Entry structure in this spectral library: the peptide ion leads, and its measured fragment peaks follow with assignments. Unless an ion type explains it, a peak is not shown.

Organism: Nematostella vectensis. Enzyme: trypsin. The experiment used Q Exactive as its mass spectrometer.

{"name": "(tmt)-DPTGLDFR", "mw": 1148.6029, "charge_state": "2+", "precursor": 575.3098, "peaks": {"112.0870": [42, "immonium R-17"], "120.0808": [134, "immonium F"], "157.1082": [15, "y1-18"], "158.0919": [68, "y1-17"], "171.1125": [22, "int GL"], "175.1185": [222, "y1"], "199.1073": [22, "int PT"], "230.1696": [176, "intact tag"], "256.1280": [15, "int PTG"], "304.1762": [15, "y2-18"], "305.1598": [100, "y2-17"], "322.1864": [1000, "y2"], "345.1961": [357, "b1"], "387.1868": [12, "int TGLD"], "420.1878": [10, "y3-17"], "442.2488": [11, "b2"], "484.2386": [40, "int PTGLD"], "543.2952": [34, "b3"], "566.2999": [18, "parent-18^2"], "600.3176": [83, "b4"], "685.4073": [39, "a5"], "713.4020": [52, "b5"], "787.4069": [22, "y7-18"], "805.4178": [310, "y7"], "828.4278": [340, "b6"]}}
Assignment confidence: 0.99

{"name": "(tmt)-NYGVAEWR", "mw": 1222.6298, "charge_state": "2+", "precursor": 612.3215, "peaks": {"102.0549": [83, "immonium E"], "112.0868": [83, "immonium R-17"], "136.0751": [41, "immonium Y"], "158.0916": [200, "y1-17"], "175.1182": [569, "y1"], "201.0862": [23, "int AE"], "230.1691": [443, "intact tag"], "316.2165": [77, "a1"], "344.1701": [188, "y2-17"], "344.2115": [245, "b1"], "361.1965": [1000, "y2"], "479.2790": [88, "a2"], "507.2743": [102, "b2"], "544.2488": [25, "y4-17"], "561.2770": [42, "y4"], "564.2953": [233, "b3"], "603.3163": [41, "parent-18^2"], "603.8065": [84, "parent-17^2"], "635.3682": [142, "a4"], "660.3441": [24, "y5"], "663.3636": [379, "b4"], "706.4049": [25, "a5"], "717.3669": [95, "y6"], "734.4000": [373, "b5"], "835.4477": [128, "a6"], "846.4156": [33, "b6-17"], "863.4421": [542, "b6"], "880.4249": [138, "y7"]}}
Assignment confidence: 0.99

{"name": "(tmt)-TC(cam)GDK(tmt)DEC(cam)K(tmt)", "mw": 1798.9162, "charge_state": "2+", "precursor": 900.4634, "peaks": {"230.1692": [1000, "intact tag"], "303.2219": [69, "a1"], "331.2162": [123, "b1"], "376.2737": [123, "y1"], "491.2471": [56, "b2"], "536.3041": [201, "y2"], "548.2676": [44, "b3"], "632.8134": [66, "b7^2"], "647.3361": [52, "y3-18"], "655.3435": [63, "y7^2"], "663.2939": [409, "b4"], "665.3456": [427, "y3"], "735.3585": [124, "y8^2"], "780.3727": [110, "y4"], "1020.5533": [74, "b5"], "1135.5769": [639, "b6"], "1137.6292": [897, "y5"], "1264.6201": [107, "b7"], "1309.6759": [64, "y7"], "1424.6512": [45, "b8"], "1469.7079": [106, "y8"]}}
Assignment confidence: 0.99